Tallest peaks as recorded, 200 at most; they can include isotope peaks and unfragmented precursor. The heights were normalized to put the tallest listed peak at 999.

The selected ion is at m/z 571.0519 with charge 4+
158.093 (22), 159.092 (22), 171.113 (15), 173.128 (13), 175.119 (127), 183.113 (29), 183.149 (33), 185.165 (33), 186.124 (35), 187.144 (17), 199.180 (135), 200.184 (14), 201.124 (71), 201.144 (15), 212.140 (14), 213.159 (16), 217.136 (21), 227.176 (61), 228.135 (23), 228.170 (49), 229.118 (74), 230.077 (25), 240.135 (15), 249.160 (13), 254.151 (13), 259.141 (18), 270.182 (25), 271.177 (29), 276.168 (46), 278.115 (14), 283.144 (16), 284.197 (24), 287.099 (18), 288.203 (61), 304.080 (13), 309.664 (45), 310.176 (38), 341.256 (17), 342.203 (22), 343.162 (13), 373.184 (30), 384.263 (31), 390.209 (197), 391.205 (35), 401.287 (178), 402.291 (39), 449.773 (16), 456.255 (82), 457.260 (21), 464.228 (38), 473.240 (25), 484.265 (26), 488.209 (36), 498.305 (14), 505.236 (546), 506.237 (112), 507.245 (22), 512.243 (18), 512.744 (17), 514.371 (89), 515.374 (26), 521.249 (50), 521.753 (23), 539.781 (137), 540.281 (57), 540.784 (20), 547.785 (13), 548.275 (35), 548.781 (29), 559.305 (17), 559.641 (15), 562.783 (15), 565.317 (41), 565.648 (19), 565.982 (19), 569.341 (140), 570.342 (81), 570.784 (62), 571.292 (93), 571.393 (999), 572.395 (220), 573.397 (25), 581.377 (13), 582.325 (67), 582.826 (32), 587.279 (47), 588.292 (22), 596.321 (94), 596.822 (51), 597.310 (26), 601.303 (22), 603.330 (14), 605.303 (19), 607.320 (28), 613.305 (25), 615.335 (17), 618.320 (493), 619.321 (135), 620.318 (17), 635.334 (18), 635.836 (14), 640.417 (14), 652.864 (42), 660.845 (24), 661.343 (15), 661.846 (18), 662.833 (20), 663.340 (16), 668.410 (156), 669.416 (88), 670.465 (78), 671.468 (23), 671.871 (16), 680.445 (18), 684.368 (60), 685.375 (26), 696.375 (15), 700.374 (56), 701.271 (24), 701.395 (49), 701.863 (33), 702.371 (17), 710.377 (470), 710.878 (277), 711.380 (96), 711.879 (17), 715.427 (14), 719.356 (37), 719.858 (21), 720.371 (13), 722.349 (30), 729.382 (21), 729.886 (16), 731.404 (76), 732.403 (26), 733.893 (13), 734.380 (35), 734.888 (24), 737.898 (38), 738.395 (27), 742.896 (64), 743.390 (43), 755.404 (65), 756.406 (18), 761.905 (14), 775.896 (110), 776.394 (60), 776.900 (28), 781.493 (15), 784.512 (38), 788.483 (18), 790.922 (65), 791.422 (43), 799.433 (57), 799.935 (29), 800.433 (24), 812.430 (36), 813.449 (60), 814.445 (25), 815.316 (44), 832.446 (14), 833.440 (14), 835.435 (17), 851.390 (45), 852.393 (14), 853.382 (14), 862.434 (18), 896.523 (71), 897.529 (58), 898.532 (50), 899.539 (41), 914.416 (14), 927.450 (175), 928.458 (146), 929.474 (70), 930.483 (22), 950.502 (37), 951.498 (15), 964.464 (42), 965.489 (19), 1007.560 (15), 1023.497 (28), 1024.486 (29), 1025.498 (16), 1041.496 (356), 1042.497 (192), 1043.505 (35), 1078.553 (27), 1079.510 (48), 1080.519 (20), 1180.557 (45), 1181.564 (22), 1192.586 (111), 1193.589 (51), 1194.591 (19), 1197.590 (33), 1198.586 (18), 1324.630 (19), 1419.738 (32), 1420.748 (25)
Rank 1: VKLDEIDHQILDMLIDNTR
Match probability: 99%
Elemental formula: C98H165N27O33S
Theoretical neutral mass: 2280.1784 Da
Mass error: +0.0 ppm
Source protein: Lrp/AsnC family transcriptional regulator, regulator for asnA, asnC and gidA (SAMN05192540_2944, A0A1H4RRN3)
Location: 4-22
Residues the ladder does not order: V1-K2, D4-H8
Peaks accounted for:
| m/z | ion |
|---|---|
| 158.093 | y1-NH3 |
| 175.119 | y1 |
| 201.124 | internal-LD-CO |
| 228.170 | b2 |
| 229.118 | internal-LD |
| 230.077 | internal-DN |
| 259.141 | y2-NH3 |
| 276.168 | y2 |
| 309.664 | y5²⁺ |
| 341.256 | b3 |
| 343.162 | internal-IDN |
| 373.184 | y3-NH3 |
| 390.209 | y3 |
| 473.240 | internal-ILDM |
| 488.209 | y4-NH3 |
| 505.236 | y4 |
| 506.237 | y4+i |
| 507.245 | y4+2i |
| 539.781 | b9²⁺ |
| 540.281 | b9²⁺+i |
| 540.784 | b9²⁺+2i |
| 596.321 | b10²⁺ |
| 596.822 | b10²⁺+i |
| 618.320 | y5 |
| 619.321 | y5+i |
| 652.864 | b11²⁺ |
| 701.863 | b12-NH3²⁺ |
| 702.371 | b12-NH3²⁺+i |
| 710.377 | b12²⁺ |
| 710.878 | b12²⁺+i |
| 711.380 | b12²⁺+2i |
| 711.879 | b12²⁺+3i |
| 731.404 | y6 |
| 732.403 | y6+i |
| 775.896 | b13²⁺ |
| 776.394 | b13²⁺+i |
| 776.900 | b13²⁺+2i |
| 832.446 | b14²⁺ |
| 950.502 | b8 |
| 951.498 | b8+i |
| 1078.553 | b9 |
| 1419.738 | b12 |
| 1420.748 | b12+i |
Likely co-fragmented peptide: ILDRGEAGDNVGILLR (3+), giving b2 227.176, y2 288.203, b3 342.203, y3 401.287, b4 498.305, y4 514.371, y5 571.393, y6 670.465, b6 684.368, b7 755.404, b8 812.430, b9 927.450, b10 1041.496, b12 1197.590

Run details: The sample was sourced from Maribacter sp. MAR_2009_72. The sample: strain: MAR_2009_72 (DSM 29384); material: cells; medium: HaHa_100V with 0.3 g/L casamino acids; treatment: galactose; dose: 2 g/L; time: harvest at OD600 0.25. Digestion was done with trypsin. Peptides were fragmented with HCD and the spectra were recorded on Q Exactive HF.